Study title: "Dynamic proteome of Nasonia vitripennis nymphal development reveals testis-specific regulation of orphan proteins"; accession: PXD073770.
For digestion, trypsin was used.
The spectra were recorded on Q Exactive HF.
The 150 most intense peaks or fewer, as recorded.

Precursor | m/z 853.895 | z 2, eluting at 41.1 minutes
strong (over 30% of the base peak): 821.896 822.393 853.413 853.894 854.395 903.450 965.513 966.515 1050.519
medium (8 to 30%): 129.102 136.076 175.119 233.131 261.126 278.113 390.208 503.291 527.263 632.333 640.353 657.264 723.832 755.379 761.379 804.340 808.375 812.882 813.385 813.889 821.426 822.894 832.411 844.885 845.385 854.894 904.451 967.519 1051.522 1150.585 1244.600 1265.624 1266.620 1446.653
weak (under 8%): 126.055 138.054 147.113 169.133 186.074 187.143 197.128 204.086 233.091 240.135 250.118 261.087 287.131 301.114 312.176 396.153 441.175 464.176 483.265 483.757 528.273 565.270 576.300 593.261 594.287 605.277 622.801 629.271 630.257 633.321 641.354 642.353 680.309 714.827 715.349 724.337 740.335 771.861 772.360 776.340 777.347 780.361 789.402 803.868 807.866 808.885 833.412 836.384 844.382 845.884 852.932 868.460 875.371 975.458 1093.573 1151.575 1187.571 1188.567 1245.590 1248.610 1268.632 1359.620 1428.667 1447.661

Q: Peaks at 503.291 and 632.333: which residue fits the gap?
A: The peaks are 129.042 apart, matching glutamate (E) with residue mass 129.043.

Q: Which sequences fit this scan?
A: M(+15.99)LSDGHFAAEEISQR
Posterior probability: 99%
Next best: none found

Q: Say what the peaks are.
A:
* 175.119 = y1
* 197.128 = b2-64
* 233.131 = a2
* 261.126 = b2
* 390.208 = y3
* 503.291 = y4
* 593.261 = b6-64
* 594.287 = y10^2
* 622.801 = y11^2
* 629.271 = a6
* 632.333 = y5
* 657.264 = b6
* 680.309 = y12^2
* 714.827 = y13-18^2
* 723.832 = y13^2
* 724.337 = y13^2 M+1
* 740.335 = b7-64
* 761.379 = y6
* 771.861 = y14-17^2
* 772.360 = y14-17^2 M+1
* 776.340 = a7
* 777.347 = a7 M+1
* 780.361 = y14^2
* 804.340 = b7
* 821.896 = p-64^2
* 822.393 = p-64^2 M+1
* 822.894 = p-64^2 M+2
* 832.411 = y7
* 833.412 = y7 M+1
* 844.885 = p-18^2
* 845.385 = p-18^2 M+1
* 845.884 = p-18^2 M+2
* 853.894 = p^2
* 854.395 = p^2 M+1
* 854.894 = p^2 M+2
* 875.371 = b8
* 903.450 = y8
* 904.451 = y8 M+1
* 1050.519 = y9
* 1051.522 = y9 M+1
* 1187.571 = y10
* 1188.567 = y10 M+1
* 1244.600 = y11
* 1359.620 = y12
* 1446.653 = y13
* 1447.661 = y13 M+1
Further peaks fit a co-eluting peptide: YNYDGQPIDISQHR [z=2] - b2 278.113, y2 312.176, b3 441.175, y4 527.263, y5 640.353, y6 755.379, y7 868.460, y8 965.513, y9 1093.573, y10 1150.585, y11 1265.624